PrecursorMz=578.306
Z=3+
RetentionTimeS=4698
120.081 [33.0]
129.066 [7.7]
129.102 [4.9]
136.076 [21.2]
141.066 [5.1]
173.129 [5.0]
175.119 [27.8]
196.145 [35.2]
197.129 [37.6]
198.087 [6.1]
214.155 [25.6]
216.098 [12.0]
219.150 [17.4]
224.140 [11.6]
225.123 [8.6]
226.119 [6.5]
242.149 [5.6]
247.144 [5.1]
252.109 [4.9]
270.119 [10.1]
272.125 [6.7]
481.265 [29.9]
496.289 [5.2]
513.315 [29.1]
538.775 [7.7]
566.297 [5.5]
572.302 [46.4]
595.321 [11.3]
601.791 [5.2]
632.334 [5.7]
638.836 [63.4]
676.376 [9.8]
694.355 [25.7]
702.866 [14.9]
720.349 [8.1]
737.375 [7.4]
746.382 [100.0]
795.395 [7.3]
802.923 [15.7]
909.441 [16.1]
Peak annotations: y12(2+) at 746.382, y10(2+) at 638.836, precursor-H2O(3+) at 572.302, y7(2+) at 481.265, y4 at 513.315, y1 at 175.119, y11-NH3(2+) at 694.355, a2 at 214.155, immonium Y at 136.076, y13(2+) at 802.923, y11(2+) at 702.866, internal-SQ at 216.098, b2-H2O at 224.140, y9(2+) at 595.321, y5 at 676.376, b2-NH3 at 225.123, y8(2+) at 538.775, y12-H2O(2+) at 737.375, internal-PQ at 226.119, internal-SQ-H2O at 198.087, b2 at 242.149, b10-H2O(2+) at 601.791, y4-NH3 at 496.289
Peptide call: QLSQSLDREYPQIR
Certainty: 99%
PTMs: none; Theoretical neutral mass: 1731.8904 Da; Backbone bonds with an ion: 10 of 13; From protein: Vitellogenin-6 (vit-6, P18948); Position in protein: 1006-1019; Organism: Caenorhabditis elegans; Order taken from the database: R8-E9, P11-I13

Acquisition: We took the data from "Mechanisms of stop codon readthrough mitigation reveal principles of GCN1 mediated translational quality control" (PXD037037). The study's record names Caenorhabditis elegans and Homo sapiens. Cleaved with trypsin. Instrument: Q Exactive HF (fragmentation by HCD).